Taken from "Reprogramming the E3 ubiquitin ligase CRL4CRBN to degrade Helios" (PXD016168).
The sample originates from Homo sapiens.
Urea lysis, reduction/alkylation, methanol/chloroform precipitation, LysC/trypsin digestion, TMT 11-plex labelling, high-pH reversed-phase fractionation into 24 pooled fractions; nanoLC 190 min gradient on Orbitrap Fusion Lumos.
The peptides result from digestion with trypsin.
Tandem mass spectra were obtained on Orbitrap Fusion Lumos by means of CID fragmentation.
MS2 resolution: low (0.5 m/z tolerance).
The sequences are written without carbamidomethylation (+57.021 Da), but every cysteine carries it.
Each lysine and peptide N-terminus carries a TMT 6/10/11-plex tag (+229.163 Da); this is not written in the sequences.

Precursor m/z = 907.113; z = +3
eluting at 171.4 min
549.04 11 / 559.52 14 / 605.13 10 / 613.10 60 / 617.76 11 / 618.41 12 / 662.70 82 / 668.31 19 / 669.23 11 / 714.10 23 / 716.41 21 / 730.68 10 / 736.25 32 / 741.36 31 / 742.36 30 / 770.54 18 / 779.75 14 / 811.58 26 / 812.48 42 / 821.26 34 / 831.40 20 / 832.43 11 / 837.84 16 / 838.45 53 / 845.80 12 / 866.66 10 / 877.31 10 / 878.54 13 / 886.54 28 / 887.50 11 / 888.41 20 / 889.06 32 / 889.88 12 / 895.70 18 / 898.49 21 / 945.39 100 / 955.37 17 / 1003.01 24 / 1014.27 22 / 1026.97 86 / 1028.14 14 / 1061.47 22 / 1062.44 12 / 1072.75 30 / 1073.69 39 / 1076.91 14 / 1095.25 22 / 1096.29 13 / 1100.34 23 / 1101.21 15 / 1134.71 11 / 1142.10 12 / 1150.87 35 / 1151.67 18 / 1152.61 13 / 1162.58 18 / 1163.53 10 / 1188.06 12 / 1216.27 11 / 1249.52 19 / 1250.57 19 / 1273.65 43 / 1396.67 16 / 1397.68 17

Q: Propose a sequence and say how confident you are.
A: IHFSTAPIQVFSTYSNEDYDR
Assignment confidence: 99%
Alternative assignments: -

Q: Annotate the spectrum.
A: 662.70 (b10++); 613.10 (b9++); 812.48 (y13++); 736.25 (b11++); 886.54 (b6+); 1061.47 (y8+); 898.49 (y7+); 1249.52 (y10+); 1162.58 (y9+); 1397.68 (y11+ 13C); 955.37 (b15++); 1396.67 (y11+); 1076.91 (b17++); 779.75 (b12++); 1062.44 (y8+ 13C); 887.50 (b6+ 13C); 549.04 (b8++); 1163.53 (y9+ 13C)